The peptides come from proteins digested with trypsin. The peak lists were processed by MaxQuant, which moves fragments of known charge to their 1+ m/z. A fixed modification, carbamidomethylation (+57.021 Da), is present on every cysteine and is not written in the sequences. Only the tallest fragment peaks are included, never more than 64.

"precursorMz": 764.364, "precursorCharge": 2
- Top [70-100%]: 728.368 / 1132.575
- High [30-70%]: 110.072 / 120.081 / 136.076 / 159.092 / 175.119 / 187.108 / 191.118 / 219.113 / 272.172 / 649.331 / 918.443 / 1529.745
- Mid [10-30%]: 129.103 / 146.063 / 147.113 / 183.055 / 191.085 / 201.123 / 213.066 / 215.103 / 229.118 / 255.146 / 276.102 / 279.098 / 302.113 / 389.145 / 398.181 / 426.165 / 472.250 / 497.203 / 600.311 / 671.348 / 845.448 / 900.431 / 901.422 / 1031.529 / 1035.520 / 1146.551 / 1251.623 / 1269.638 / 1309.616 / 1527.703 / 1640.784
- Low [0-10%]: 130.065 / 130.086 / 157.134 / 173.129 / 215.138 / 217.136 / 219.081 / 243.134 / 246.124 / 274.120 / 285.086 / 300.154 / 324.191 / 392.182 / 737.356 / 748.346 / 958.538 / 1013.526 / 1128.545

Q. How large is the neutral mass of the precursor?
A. 1526.713 Da, calculated as (m/z − 1.00728) × 2.

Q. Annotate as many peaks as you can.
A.
  175.12 y1 +R
  272.17 y2 +P
  472.25 y4 +AE
  600.31 y6 +GA
  671.35 y7 +A
  728.37 y8 +G
  918.44 y9 +W[+3.9949]
  1031.53 y10 +L
  1146.55 y11 +D
  1309.62 y12 +Y
  219.11 b2 +AF
  497.20 b4 +YD
  255.15 y2-17
  900.43 y9-18
  901.42 y9-17
  1013.53 y10-18
  1128.55 y11-18
  191.12 a2
  201.12 int DL-28
  229.12 int DL
  279.10 int YD
  392.18 int YDL
  426.17 int FYD
  120.08 imm. F
  136.08 imm. Y
  159.09 imm. W

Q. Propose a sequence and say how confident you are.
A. AFYDLW[+3.9949]GAGAAEPR, 90%

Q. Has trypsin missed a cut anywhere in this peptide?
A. No missed sites.

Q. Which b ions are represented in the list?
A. b2 and b4.

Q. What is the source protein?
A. Ribosome biogenesis protein BOP1 homolog (LOC118267906, A0A9R0ETG4, Spodoptera frugiperda), residues 345 to 358.

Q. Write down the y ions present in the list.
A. y1, y2, y4, y6, y7, y8, y9, y10, y11 and y12.